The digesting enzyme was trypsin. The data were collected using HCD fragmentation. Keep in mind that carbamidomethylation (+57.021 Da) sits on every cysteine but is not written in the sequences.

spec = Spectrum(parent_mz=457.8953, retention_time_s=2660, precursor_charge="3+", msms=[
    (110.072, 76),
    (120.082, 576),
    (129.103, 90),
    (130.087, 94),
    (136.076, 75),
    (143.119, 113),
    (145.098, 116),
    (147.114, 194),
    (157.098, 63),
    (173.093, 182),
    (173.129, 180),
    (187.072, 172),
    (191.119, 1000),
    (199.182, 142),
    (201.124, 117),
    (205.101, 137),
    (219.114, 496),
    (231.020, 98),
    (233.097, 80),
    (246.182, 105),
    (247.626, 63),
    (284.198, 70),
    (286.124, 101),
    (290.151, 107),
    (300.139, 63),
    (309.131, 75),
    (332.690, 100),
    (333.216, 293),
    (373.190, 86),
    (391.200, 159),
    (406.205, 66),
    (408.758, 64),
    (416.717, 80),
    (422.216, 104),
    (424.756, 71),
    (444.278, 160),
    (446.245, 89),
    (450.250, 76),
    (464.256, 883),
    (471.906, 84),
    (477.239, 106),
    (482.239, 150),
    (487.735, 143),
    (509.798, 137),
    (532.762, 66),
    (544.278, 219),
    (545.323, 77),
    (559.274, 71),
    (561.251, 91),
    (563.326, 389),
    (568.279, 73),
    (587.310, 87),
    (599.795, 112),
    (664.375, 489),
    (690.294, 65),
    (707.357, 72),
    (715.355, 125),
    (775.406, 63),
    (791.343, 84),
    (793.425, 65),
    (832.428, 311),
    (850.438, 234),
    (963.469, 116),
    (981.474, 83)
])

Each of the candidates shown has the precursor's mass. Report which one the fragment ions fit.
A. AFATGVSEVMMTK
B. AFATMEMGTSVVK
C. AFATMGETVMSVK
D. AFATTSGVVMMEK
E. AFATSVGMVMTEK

The answer is C, AFATMGETVMSVK.

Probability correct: 0.99
Fragment ions: immonium F at 120.082, y1-H2O at 129.103, y1-NH3 at 130.087, AT-CO internal at 145.098, y1 at 147.114, AT internal at 173.093, TV-CO internal at 173.129, GE internal at 187.072, a2 at 191.119, TV internal at 201.124, TM-CO internal at 205.101, b2 at 219.114, TM internal at 233.097, y2 at 246.182, b3 at 290.151, y6^2 at 332.690, y3 at 333.216, b4-H2O at 373.190, b4 at 391.200, y8-H2O^2 at 416.717, y4-H2O at 446.245, y4 at 464.256, y9-H2O^2 at 482.239, y10-H2O^2 at 532.762, b6-H2O at 561.251, y5 at 563.326, y11-H2O^2 at 568.279, y6 at 664.375, b7-H2O at 690.294, y7-H2O at 775.406, b8-H2O at 791.343, y8-H2O at 832.428, y8 at 850.438, y9-H2O at 963.469, y9 at 981.474